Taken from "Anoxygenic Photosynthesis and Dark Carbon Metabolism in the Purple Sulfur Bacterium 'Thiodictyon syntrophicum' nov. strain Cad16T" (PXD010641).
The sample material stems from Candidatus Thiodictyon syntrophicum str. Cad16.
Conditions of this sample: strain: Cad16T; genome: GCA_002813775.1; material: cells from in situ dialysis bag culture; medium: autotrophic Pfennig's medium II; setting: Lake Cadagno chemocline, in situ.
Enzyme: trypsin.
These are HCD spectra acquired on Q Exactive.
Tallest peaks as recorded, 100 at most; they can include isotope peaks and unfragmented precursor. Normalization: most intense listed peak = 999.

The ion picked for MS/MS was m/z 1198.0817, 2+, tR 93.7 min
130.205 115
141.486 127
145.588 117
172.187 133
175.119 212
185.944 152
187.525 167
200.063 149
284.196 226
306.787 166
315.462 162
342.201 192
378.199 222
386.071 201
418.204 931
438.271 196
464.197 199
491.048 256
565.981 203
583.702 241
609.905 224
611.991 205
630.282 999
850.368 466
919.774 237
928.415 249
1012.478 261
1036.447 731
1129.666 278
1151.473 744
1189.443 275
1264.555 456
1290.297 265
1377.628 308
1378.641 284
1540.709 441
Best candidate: GLLATGQDVYLIDWGYPDGADR
Assignment confidence: 0.90
PTMs: none; Molecular formula: C108H159N27O35; Precursor error: -0.1 ppm; Share of listed intensity explained: 52%; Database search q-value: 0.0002
Matched peaks:
y1 +R	175.119
y4 +GAD	418.204
y6 +PD	630.282
y8 +GY	850.368
y9 +W	1036.447
y10 +D	1151.473
y11 +I	1264.555
y13 +YL	1540.709
b3 +GLL	284.196
b5-H2O	438.271
internal LID	342.201